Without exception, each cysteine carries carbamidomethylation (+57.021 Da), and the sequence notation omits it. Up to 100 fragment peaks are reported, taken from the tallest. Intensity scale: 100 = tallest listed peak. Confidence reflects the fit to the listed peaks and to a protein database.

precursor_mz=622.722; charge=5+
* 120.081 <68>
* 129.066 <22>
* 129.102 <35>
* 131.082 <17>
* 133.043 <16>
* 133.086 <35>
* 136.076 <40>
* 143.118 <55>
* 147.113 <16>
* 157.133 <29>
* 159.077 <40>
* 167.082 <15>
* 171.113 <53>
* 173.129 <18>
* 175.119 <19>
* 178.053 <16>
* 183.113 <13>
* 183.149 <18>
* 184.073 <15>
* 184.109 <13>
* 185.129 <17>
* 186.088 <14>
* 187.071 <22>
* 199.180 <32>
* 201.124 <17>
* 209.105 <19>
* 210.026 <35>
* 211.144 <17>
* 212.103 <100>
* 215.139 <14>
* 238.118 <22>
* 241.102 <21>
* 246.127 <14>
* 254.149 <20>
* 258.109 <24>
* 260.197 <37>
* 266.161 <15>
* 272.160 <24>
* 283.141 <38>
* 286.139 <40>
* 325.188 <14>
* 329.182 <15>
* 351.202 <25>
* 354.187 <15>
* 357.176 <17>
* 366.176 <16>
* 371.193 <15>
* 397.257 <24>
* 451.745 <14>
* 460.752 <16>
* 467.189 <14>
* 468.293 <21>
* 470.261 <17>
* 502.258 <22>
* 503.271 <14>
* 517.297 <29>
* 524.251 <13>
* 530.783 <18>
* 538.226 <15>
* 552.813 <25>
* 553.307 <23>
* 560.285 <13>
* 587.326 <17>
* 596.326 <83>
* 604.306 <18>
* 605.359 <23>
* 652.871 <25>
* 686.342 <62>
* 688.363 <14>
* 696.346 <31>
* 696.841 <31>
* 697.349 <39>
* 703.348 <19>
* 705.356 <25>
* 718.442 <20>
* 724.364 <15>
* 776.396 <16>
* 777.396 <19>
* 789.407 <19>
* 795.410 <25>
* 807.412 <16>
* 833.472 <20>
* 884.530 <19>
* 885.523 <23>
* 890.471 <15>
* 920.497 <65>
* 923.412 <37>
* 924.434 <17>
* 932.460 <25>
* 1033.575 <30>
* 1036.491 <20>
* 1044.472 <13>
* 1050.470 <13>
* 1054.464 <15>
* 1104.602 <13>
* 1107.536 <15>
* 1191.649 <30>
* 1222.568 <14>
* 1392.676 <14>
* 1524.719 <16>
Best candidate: VADALTNAVAHVDDMPNALSALSDLHAHKL (confident)
Modifications: none
Chemical formula: C134H217N39O44S
Calculated mass: 3108.5662 Da
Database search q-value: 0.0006
Source protein: Hemoglobin subunit alpha (HBA1, P69905)
Protein positions: 63-92
Protein's organism: Homo sapiens
Specificity: one end was not made by the enzyme
Explained peaks: y(11) 2+ = 596.326 | y(8) = 920.497 | a(2) = 143.118 | b(2) = 171.113 | b(3) = 286.139 | b(14) 2+ isotope = 697.349 | int. PNA = 283.141 | y(2) = 260.197 | b(14) 2+ = 696.841 | y(11) = 1191.649 | y(9) = 1033.575 | y(9) 2+ = 517.297 | y(10) 2+ = 552.813 | y(12) 2+ = 652.871 | y(3) = 397.257 | int. ALS = 272.160 | int. ADA = 258.109 | y(5) = 605.359 | y(4) = 468.293 | y(7) = 833.472 | y(6) = 718.442 | int. ALS-H2O = 254.149 | b(4) = 357.176 | y(11)-H2O 2+ = 587.326 | b(5) = 470.261 | int. DLH = 366.176 | y(8) 2+ = 460.752 | int. ADAL = 371.193 | a(4) = 329.182 | b(14) = 1392.676 | y(8)-H2O 2+ = 451.745 | int. HVDD = 467.189

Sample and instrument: Material from Homo sapiens was analysed. Conditions of this sample: material: subcutaneous abdominal adipose tissue; clinical group: morbid obesity; time: baseline (at surgery). enzyme=trypsin. Instrument and fragmentation method: Q Exactive HF, HCD.